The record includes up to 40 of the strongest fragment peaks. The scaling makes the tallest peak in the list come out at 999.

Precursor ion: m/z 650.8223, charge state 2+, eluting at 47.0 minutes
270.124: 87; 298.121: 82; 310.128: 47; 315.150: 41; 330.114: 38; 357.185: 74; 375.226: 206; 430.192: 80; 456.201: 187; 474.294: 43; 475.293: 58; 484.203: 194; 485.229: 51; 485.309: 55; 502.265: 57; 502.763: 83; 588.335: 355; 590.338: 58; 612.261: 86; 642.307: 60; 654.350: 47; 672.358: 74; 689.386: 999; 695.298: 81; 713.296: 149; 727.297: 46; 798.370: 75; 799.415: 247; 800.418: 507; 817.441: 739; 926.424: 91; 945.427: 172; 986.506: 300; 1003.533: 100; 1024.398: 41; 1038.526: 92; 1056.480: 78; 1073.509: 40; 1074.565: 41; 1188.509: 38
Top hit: [Gln->pyro-Glu]-QWWQTNVDIK - confident
Formula: C61H85N15O17 | Theoretical neutral mass: 1299.6248 Da | Bonds covered: 6 of 9 | Source protein: TonB-linked outer membrane protein, SusC/RagA family (SAMN05444388_103393, A0A1M5LAZ5) | Residues: 446-455 | Organism: Flavobacterium johnsoniae
Matched peaks:
270.124: 87 <a(2)+>; 298.121: 82 <b(2)+>; 310.128: 47 <unknown>; 315.150: 41 <unknown>; 330.114: 38 <unknown>; 357.185: 74 <unknown>; 375.226: 206 <y(3)+>; 430.192: 80 <internal TNVD>; 456.201: 187 <a(3)+>; 474.294: 43 <y(4)+>; 475.293: 58 <unknown>; 484.203: 194 <b(3)+>; 485.229: 51 <unknown>; 485.309: 55 <unknown>; 502.265: 57 <y(8)++>; 502.763: 83 <unknown>; 588.335: 355 <y(5)+>; 590.338: 58 <unknown>; 612.261: 86 <b(4)+>; 642.307: 60 <precursor-NH3++>; 654.350: 47 <unknown>; 672.358: 74 <y(6)-NH3+>; 689.386: 999 <y(6)+>; 695.298: 81 <b(5)-H2O+>; 713.296: 149 <b(5)+>; 727.297: 46 <unknown>; 798.370: 75 <unknown>; 799.415: 247 <unknown>; 800.418: 507 <y(7)-NH3+>; 817.441: 739 <y(7)+>; 926.424: 91 <b(7)+>; 945.427: 172 <unknown>; 986.506: 300 <y(8)-NH3+>; 1003.533: 100 <y(8)+>; 1024.398: 41 <b(8)-NH3+>; 1038.526: 92 <unknown>; 1056.480: 78 <unknown>; 1073.509: 40 <unknown>; 1074.565: 41 <unknown>; 1188.509: 38 <unknown>

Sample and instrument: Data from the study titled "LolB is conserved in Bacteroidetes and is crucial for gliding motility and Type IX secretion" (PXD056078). The sample analysed here came from Flavobacterium johnsoniae. Digestion of the proteins employed trypsin. Measurements were performed with timsTOF Pro as the instrument.